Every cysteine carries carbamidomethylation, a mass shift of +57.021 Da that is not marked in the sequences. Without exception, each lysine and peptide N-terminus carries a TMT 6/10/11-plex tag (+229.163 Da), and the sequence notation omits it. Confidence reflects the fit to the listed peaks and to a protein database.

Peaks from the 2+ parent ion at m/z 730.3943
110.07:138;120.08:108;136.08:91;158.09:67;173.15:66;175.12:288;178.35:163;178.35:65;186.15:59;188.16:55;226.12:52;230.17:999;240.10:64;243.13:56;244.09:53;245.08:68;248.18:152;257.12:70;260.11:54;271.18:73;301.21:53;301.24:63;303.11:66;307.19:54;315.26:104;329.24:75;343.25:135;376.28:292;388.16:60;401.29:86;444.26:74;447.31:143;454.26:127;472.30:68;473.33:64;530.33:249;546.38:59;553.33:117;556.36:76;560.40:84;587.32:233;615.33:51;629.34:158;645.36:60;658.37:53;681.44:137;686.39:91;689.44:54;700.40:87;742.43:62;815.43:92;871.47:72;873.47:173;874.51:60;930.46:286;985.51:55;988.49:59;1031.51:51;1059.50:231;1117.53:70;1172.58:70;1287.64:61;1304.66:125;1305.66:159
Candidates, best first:
1. LEDVEDELIR [99%]
Modified residues: only the fixed ones
Chemical formula: C60[13C]4H107N14[15N]O23
Theoretical neutral mass: 1458.7769 Da
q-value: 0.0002
Observed mass: 1458.774 Da
Residues whose order the peaks leave open: none
Marked peaks: 175.12 -> y1, 401.29 -> y3, 530.33 -> y4, 645.36 -> y5, 873.47 -> y7, 988.49 -> y8, 1117.53 -> y9, 343.25 -> b1, 472.30 -> b2, 587.32 -> b3, 686.39 -> b4, 815.43 -> b5, 930.46 -> b6, 1059.50 -> b7, 1172.58 -> b8, 158.09 -> y1-NH3, 271.18 -> y2-NH3, 315.26 -> a1, 1031.51 -> a7, 230.17 -> intact tag
Likely interfering peptide: SHVFLSGM[+15.9949]GGLGLEIAK (3+, m/z 730.75): 376.28 -> y1, 447.31 -> y2, 454.26 -> b2, 553.33 -> b3, 560.40 -> y3, 689.44 -> y4, 700.40 -> b4

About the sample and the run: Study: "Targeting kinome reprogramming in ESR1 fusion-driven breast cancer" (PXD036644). Species in the dataset: Homo sapiens and Mus musculus. Cryo-pulverized tumors lysed in 8M urea, LysC/trypsin digested, TMT11 labelled, high-pH RP fractionated (96 to 25 fractions); Fe-NTA phosphopeptide enrichment; Easy-nLC 1200 with Orbitrap Fusion Lumos, HCD. Sample conditions: material: patient-derived xenograft tumor; clinical group: ER-positive breast cancer; fraction: 05. Peptides were produced with trypsin as the protease. MS/MS fragmentation: HCD.